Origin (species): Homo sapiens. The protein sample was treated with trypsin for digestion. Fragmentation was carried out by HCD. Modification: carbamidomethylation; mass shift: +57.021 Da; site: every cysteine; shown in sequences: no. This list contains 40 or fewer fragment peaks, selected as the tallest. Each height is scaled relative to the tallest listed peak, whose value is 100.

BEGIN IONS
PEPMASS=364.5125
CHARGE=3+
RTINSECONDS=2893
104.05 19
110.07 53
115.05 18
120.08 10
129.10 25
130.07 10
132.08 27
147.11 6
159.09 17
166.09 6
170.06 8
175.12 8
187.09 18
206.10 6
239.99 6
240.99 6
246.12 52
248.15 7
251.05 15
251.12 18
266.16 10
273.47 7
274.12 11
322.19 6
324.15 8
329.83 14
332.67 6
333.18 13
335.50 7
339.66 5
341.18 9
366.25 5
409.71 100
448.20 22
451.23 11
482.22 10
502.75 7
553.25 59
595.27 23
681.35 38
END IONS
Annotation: 175.12 (y1) | 322.19 (y2) | 482.22 (y3) | 553.25 (y4) | 681.35 (y5) | 341.18 (y5++) | 409.71 (y6++) | 273.47 (y6+++) | 502.75 (y7++) | 335.50 (y7+++) | 274.12 (b2) | 332.67 (y5-NH3++) | 246.12 (a2) | 266.16 (int HK) | 324.15 (int WH) | 110.07 (imm. H) | 120.08 (imm. F) | 159.09 (imm. W)
Putative IDs:
1) SWHKACFR (very high)
Modifications: only the fixed ones
Elemental formula: C49H70N16O11S
Precursor mass error: +2.4 ppm
Intensity explained: 59%
Backbone bonds with an ion: 7 of 7
Protein match: Cysteine and glycine-rich protein 1 (CSRP1, P21291)
Residues: 138-145